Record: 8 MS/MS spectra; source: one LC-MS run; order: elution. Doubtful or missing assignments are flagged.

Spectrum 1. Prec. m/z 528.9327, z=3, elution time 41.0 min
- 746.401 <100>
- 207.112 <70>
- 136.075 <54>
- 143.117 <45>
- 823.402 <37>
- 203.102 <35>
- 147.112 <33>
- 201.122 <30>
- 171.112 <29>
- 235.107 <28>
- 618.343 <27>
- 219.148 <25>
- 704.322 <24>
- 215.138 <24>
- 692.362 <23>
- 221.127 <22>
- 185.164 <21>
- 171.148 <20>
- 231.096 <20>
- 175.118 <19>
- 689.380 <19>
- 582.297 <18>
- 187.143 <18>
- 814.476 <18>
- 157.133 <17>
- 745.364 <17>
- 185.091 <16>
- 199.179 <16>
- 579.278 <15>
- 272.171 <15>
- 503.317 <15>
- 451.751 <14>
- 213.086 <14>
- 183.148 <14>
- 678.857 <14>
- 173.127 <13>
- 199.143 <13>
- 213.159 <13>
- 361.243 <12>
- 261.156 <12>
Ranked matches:
- GITFDTGGYC(cam)LKPR (possible)
Fragment ions:
- 746.401 <100> "?"
- 207.112 <70> "?"
- 136.075 <54> "imm(Y)"
- 143.117 <45> "a2+"
- 823.402 <37> "?"
- 203.102 <35> "?"
- 147.112 <33> "?"
- 201.122 <30> "?"
- 171.112 <29> "b2+"
- 235.107 <28> "?"
- 618.343 <27> "?"
- 219.148 <25> "?"
- 704.322 <24> "?"
- 215.138 <24> "?"
- 692.362 <23> "?"
- 221.127 <22> "?"
- 185.164 <21> "?"
- 171.148 <20> "?"
- 231.096 <20> "?"
- 175.118 <19> "y1+"
- 689.380 <19> "?"
- 582.297 <18> "?"
- 187.143 <18> "?"
- 814.476 <18> "?"
- 157.133 <17> "?"
- 745.364 <17> "?"
- 185.091 <16> "?"
- 199.179 <16> "?"
- 579.278 <15> "?"
- 272.171 <15> "y2+"
- 503.317 <15> "?"
- 451.751 <14> "?"
- 213.086 <14> "?"
- 183.148 <14> "?"
- 678.857 <14> "?"
- 173.127 <13> "?"
- 199.143 <13> "?"
- 213.159 <13> "?"
- 361.243 <12> "?"
- 261.156 <12> "?"

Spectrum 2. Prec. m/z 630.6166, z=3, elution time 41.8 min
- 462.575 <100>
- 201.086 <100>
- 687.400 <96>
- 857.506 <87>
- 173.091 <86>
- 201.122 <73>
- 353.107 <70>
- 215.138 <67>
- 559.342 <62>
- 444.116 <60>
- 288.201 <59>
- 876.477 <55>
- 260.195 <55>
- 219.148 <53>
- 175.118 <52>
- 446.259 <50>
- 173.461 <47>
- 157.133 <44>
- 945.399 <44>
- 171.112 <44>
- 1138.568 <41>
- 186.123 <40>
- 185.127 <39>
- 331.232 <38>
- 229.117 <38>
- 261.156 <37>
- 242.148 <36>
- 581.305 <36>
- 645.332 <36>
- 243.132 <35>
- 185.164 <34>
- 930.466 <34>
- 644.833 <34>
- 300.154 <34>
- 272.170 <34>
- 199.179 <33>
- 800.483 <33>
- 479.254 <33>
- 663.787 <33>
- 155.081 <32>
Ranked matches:
- AELSYAFYGC(cam)HC(cam)GLGGK (probable)
Explained intensity: 17%
Fragment ions:
- 462.575 <100> "?"
- 201.086 <100> "b2+"
- 687.400 <96> "?"
- 857.506 <87> "?"
- 173.091 <86> "a2+"
- 201.122 <73> "?"
- 353.107 <70> "?"
- 215.138 <67> "?"
- 559.342 <62> "?"
- 444.116 <60> "?"
- 288.201 <59> "?"
- 876.477 <55> "?"
- 260.195 <55> "?"
- 219.148 <53> "?"
- 175.118 <52> "?"
- 446.259 <50> "?"
- 173.461 <47> "?"
- 157.133 <44> "?"
- 945.399 <44> "y9+"
- 171.112 <44> "?"
- 1138.568 <41> "?"
- 186.123 <40> "y2-H2O+"
- 185.127 <39> "?"
- 331.232 <38> "?"
- 229.117 <38> "?"
- 261.156 <37> "y3+"
- 242.148 <36> "?"
- 581.305 <36> "?"
- 645.332 <36> "?"
- 243.132 <35> "?"
- 185.164 <34> "?"
- 930.466 <34> "?"
- 644.833 <34> "?"
- 300.154 <34> "?"
- 272.170 <34> "?"
- 199.179 <33> "?"
- 800.483 <33> "?"
- 479.254 <33> "?"
- 663.787 <33> "y12++"
- 155.081 <32> "?"

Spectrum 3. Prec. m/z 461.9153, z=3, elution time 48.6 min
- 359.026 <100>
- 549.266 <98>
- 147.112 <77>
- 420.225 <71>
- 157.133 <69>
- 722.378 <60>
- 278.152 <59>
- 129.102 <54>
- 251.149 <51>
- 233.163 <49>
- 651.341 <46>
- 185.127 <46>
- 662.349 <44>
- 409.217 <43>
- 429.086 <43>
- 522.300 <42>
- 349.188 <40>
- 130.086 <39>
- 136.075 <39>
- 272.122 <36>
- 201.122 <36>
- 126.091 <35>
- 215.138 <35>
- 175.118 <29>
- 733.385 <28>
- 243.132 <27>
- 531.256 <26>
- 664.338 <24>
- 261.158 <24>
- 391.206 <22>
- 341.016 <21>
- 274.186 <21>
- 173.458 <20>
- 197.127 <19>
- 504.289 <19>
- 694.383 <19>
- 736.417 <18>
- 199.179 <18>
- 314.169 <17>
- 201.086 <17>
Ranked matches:
- IHGTLEALEAAMK (confident)
Explained intensity: 70%
Fragment ions:
- 359.026 <100> "?"
- 549.266 <98> "y5+"
- 147.112 <77> "y1+"
- 420.225 <71> "y4+"
- 157.133 <69> "int AL-CO"
- 722.378 <60> "b7+"
- 278.152 <59> "y2+"
- 129.102 <54> "y1-H2O+"
- 251.149 <51> "b2+"
- 233.163 <49> "?"
- 651.341 <46> "b6+"
- 185.127 <46> "int AL"
- 662.349 <44> "y6+"
- 409.217 <43> "b4+"
- 429.086 <43> "?"
- 522.300 <42> "b5+"
- 349.188 <40> "y3+"
- 130.086 <39> "y1-NH3+"
- 136.075 <39> "?"
- 272.122 <36> "int EAA"
- 201.122 <36> "?"
- 126.091 <35> "?"
- 215.138 <35> "int TL"
- 175.118 <29> "?"
- 733.385 <28> "y7+"
- 243.132 <27> "int LE"
- 531.256 <26> "y5-H2O+"
- 664.338 <24> "?"
- 261.158 <24> "?"
- 391.206 <22> "b4-H2O+"
- 341.016 <21> "?"
- 274.186 <21> "?"
- 173.458 <20> "?"
- 197.127 <19> "int TL-H2O"
- 504.289 <19> "b5-H2O+"
- 694.383 <19> "a7+"
- 736.417 <18> "?"
- 199.179 <18> "?"
- 314.169 <17> "int LEA"
- 201.086 <17> "int EA"

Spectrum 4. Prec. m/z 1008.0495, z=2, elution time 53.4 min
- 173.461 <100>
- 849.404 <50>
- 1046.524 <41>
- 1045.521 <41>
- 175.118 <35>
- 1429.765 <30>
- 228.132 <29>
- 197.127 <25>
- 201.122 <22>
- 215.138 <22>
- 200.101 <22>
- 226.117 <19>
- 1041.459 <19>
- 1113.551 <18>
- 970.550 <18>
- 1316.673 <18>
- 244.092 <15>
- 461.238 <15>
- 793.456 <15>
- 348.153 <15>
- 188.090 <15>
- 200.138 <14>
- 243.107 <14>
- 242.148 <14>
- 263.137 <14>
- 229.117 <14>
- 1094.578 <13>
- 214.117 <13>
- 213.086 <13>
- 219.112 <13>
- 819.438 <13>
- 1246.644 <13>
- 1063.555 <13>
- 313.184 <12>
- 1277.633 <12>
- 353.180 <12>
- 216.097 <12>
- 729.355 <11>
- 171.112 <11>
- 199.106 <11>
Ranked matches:
- KTENLLATVPVPAGTNFDK (possible)
Fragment ions:
- 173.461 <100> "?"
- 849.404 <50> "y8+"
- 1046.524 <41> "y10+ iso1"
- 1045.521 <41> "y10+"
- 175.118 <35> "?"
- 1429.765 <30> "y14+"
- 228.132 <29> "?"
- 197.127 <25> "?"
- 201.122 <22> "?"
- 215.138 <22> "?"
- 200.101 <22> "?"
- 226.117 <19> "?"
- 1041.459 <19> "?"
- 1113.551 <18> "?"
- 970.550 <18> "b9+"
- 1316.673 <18> "y13+"
- 244.092 <15> "?"
- 461.238 <15> "?"
- 793.456 <15> "?"
- 348.153 <15> "?"
- 188.090 <15> "?"
- 200.138 <14> "?"
- 243.107 <14> "?"
- 242.148 <14> "?"
- 263.137 <14> "?"
- 229.117 <14> "?"
- 1094.578 <13> "?"
- 214.117 <13> "?"
- 213.086 <13> "?"
- 219.112 <13> "?"
- 819.438 <13> "?"
- 1246.644 <13> "?"
- 1063.555 <13> "?"
- 313.184 <12> "?"
- 1277.633 <12> "?"
- 353.180 <12> "?"
- 216.097 <12> "?"
- 729.355 <11> "?"
- 171.112 <11> "?"
- 199.106 <11> "?"

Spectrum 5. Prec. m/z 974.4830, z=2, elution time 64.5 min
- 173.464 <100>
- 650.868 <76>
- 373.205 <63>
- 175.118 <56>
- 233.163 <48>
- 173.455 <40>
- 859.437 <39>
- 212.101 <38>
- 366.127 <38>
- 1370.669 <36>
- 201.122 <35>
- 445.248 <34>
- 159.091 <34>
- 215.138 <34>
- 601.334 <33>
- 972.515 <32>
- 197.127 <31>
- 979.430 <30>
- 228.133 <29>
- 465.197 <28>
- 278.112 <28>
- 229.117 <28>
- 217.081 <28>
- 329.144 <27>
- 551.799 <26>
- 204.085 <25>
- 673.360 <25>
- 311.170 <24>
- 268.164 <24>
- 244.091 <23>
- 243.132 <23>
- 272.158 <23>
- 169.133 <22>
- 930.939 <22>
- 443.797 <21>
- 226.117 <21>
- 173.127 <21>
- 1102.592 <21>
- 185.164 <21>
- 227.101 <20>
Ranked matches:
- AEQAGYEQVLWLDGVNR (probable)
Explained intensity: 21%
Fragment ions:
- 173.464 <100> "?"
- 650.868 <76> "?"
- 373.205 <63> "?"
- 175.118 <56> "y1+"
- 233.163 <48> "?"
- 173.455 <40> "?"
- 859.437 <39> "y7+"
- 212.101 <38> "?"
- 366.127 <38> "?"
- 1370.669 <36> "b12-H2O+"
- 201.122 <35> "?"
- 445.248 <34> "y4+"
- 159.091 <34> "imm(W)"
- 215.138 <34> "?"
- 601.334 <33> "?"
- 972.515 <32> "y8+"
- 197.127 <31> "?"
- 979.430 <30> "?"
- 228.133 <29> "?"
- 465.197 <28> "?"
- 278.112 <28> "?"
- 229.117 <28> "?"
- 217.081 <28> "?"
- 329.144 <27> "b3+"
- 551.799 <26> "?"
- 204.085 <25> "?"
- 673.360 <25> "y6+"
- 311.170 <24> "?"
- 268.164 <24> "?"
- 244.091 <23> "?"
- 243.132 <23> "?"
- 272.158 <23> "?"
- 169.133 <22> "?"
- 930.939 <22> "?"
- 443.797 <21> "?"
- 226.117 <21> "?"
- 173.127 <21> "?"
- 1102.592 <21> "?"
- 185.164 <21> "?"
- 227.101 <20> "?"

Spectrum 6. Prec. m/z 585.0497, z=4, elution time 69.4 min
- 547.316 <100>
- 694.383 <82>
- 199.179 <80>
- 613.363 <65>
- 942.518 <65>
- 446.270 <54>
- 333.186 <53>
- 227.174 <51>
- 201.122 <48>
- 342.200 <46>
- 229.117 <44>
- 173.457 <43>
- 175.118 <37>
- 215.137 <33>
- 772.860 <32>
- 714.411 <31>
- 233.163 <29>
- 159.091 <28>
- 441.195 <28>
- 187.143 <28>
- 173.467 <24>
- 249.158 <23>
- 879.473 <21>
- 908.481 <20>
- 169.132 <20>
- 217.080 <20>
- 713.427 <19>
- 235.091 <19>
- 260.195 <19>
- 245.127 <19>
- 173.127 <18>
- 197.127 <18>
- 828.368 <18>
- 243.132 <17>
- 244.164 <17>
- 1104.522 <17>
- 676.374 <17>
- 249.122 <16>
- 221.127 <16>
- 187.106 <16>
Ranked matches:
- RPTDKPFMMPVEDVFTITGR (probable)
Explained intensity: 33%
Fragment ions:
- 547.316 <100> "y5+"
- 694.383 <82> "y6+"
- 199.179 <80> "?"
- 613.363 <65> "?"
- 942.518 <65> "?"
- 446.270 <54> "y4+"
- 333.186 <53> "y3+"
- 227.174 <51> "?"
- 201.122 <48> "?"
- 342.200 <46> "?"
- 229.117 <44> "?"
- 173.457 <43> "?"
- 175.118 <37> "y1+"
- 215.137 <33> "?"
- 772.860 <32> "b13++"
- 714.411 <31> "?"
- 233.163 <29> "?"
- 159.091 <28> "?"
- 441.195 <28> "int PVED"
- 187.143 <28> "?"
- 173.467 <24> "?"
- 249.158 <23> "?"
- 879.473 <21> "?"
- 908.481 <20> "y8+"
- 169.132 <20> "?"
- 217.080 <20> "?"
- 713.427 <19> "?"
- 235.091 <19> "?"
- 260.195 <19> "?"
- 245.127 <19> "?"
- 173.127 <18> "?"
- 197.127 <18> "?"
- 828.368 <18> "?"
- 243.132 <17> "?"
- 244.164 <17> "?"
- 1104.522 <17> "b9+"
- 676.374 <17> "y6-H2O+"
- 249.122 <16> "?"
- 221.127 <16> "?"
- 187.106 <16> "?"

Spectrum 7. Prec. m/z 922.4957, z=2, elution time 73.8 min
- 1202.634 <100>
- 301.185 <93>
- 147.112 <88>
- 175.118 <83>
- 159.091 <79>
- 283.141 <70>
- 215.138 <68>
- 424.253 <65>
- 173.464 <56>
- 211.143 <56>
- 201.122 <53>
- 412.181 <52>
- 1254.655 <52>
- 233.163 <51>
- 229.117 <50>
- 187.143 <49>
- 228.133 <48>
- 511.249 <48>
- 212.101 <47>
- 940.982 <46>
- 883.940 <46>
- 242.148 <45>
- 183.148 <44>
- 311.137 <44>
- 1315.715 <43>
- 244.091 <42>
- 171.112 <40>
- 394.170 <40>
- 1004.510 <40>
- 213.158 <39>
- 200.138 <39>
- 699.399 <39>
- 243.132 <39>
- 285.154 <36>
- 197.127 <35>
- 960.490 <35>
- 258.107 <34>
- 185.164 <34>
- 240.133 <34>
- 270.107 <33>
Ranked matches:
- EAGATVIGFIDAPEAALAK (probable)
Explained intensity: 27%
Fragment ions:
- 1202.634 <100> "y12+"
- 301.185 <93> "?"
- 147.112 <88> "y1+"
- 175.118 <83> "?"
- 159.091 <79> "?"
- 283.141 <70> "?"
- 215.138 <68> "?"
- 424.253 <65> "?"
- 173.464 <56> "?"
- 211.143 <56> "?"
- 201.122 <53> "y2-NH3+"
- 412.181 <52> "b5-H2O+"
- 1254.655 <52> "?"
- 233.163 <51> "?"
- 229.117 <50> "?"
- 187.143 <49> "?"
- 228.133 <48> "?"
- 511.249 <48> "b6-H2O+"
- 212.101 <47> "?"
- 940.982 <46> "?"
- 883.940 <46> "?"
- 242.148 <45> "?"
- 183.148 <44> "?"
- 311.137 <44> "b4-H2O+"
- 1315.715 <43> "y13+"
- 244.091 <42> "?"
- 171.112 <40> "?"
- 394.170 <40> "?"
- 1004.510 <40> "?"
- 213.158 <39> "?"
- 200.138 <39> "y2-H2O+"
- 699.399 <39> "y7+"
- 243.132 <39> "?"
- 285.154 <36> "?"
- 197.127 <35> "?"
- 960.490 <35> "?"
- 258.107 <34> "b3+"
- 185.164 <34> "?"
- 240.133 <34> "?"
- 270.107 <33> "?"

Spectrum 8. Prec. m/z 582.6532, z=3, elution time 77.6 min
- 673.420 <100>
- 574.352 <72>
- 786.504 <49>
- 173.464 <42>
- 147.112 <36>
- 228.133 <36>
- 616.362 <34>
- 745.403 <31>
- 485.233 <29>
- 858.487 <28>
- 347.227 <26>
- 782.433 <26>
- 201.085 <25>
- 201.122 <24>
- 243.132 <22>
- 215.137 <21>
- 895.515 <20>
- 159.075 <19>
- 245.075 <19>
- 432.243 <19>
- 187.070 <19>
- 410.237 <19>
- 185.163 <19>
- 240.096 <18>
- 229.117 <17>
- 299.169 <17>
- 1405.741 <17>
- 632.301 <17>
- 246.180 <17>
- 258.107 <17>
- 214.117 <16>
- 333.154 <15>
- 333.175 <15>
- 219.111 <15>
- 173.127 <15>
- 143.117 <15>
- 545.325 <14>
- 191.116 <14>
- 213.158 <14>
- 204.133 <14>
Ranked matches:
- ADLNAFAEQLVNLTVK (confident)
Explained intensity: 42%
Fragment ions:
- 673.420 <100> "y6+"
- 574.352 <72> "y5+"
- 786.504 <49> "y7+"
- 173.464 <42> "?"
- 147.112 <36> "y1+"
- 228.133 <36> "?"
- 616.362 <34> "?"
- 745.403 <31> "?"
- 485.233 <29> "b5+"
- 858.487 <28> "?"
- 347.227 <26> "y3+"
- 782.433 <26> "?"
- 201.085 <25> "?"
- 201.122 <24> "?"
- 243.132 <22> "?"
- 215.137 <21> "?"
- 895.515 <20> "?"
- 159.075 <19> "a2+"
- 245.075 <19> "?"
- 432.243 <19> "?"
- 187.070 <19> "b2+"
- 410.237 <19> "?"
- 185.163 <19> "?"
- 240.096 <18> "?"
- 229.117 <17> "?"
- 299.169 <17> "int LNA"
- 1405.741 <17> "?"
- 632.301 <17> "b6+"
- 246.180 <17> "y2+"
- 258.107 <17> "?"
- 214.117 <16> "?"
- 333.154 <15> "int NAF"
- 333.175 <15> "?"
- 219.111 <15> "?"
- 173.127 <15> "?"
- 143.117 <15> "?"
- 545.325 <14> "?"
- 191.116 <14> "?"
- 213.158 <14> "?"
- 204.133 <14> "?"

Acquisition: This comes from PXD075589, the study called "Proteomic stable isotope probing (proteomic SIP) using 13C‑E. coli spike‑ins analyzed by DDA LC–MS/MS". Recorded for this sample: organism: mouse gut microbiome with Escherichia coli spike-in; material: feces peptides spiked with E. coli peptides; treatment: 13C-labeled E. coli peptide spike-in; dose: 50 atom% 13C. Proteolysis was carried out with trypsin. Spectra were acquired by HCD fragmentation; the instrument was Orbitrap Fusion.